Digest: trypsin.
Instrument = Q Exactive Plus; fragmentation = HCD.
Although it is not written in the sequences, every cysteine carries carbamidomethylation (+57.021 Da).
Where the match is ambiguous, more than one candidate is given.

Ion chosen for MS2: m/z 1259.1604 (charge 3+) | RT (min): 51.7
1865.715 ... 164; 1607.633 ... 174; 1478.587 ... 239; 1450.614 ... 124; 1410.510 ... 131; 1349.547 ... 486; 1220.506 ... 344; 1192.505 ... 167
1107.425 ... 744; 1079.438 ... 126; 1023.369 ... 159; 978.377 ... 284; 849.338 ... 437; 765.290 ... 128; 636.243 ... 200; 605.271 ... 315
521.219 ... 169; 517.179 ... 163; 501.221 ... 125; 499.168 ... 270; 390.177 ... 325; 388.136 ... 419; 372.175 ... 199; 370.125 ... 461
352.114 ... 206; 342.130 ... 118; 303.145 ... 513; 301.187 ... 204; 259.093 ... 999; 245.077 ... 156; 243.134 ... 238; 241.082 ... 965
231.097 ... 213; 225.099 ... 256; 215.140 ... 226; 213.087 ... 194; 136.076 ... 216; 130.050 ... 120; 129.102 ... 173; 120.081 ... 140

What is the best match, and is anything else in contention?
GRFEDEDEELEEEEELEEEEEEEEEDMSHF
P(correct): 99%

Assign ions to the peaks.
y2 +HF at 303.15, y3 +S at 390.18, y4 +M at 521.22, y5 +D at 636.24, y6 +E at 765.29, y8 +EE at 1023.37, y11 +EEE at 1410.51, b5 at 605.27, b7 +ED at 849.34, b8 +E at 978.38, b9 +E at 1107.43, b10 +L at 1220.51, b11 +E at 1349.55, b12 +E at 1478.59, b13 +E at 1607.63, b15 +EE at 1865.72, a10 at 1192.51, internal-EL-CO at 215.14, internal-SH at 225.10, internal-EE-CO at 231.10, internal-EE-H2O at 241.08, internal-EL at 243.13, internal-ED at 245.08, internal-EE at 259.09, internal-EEE-H2O at 370.13, internal-EEL at 372.18, internal-EEE at 388.14, internal-EELE at 501.22, internal-EEEE at 517.18, immonium F at 120.08

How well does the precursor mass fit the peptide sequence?
Since the calculated m/z is 1259.1463, the error works out to +11.2 ppm.

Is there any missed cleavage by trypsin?
Number missed: 1, directly after R2.

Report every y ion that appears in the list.
y2, y3, y4, y5, y6, y8 and y11.

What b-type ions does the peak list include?
b5, b7, b8, b9, b10, b11, b12, b13 and b15.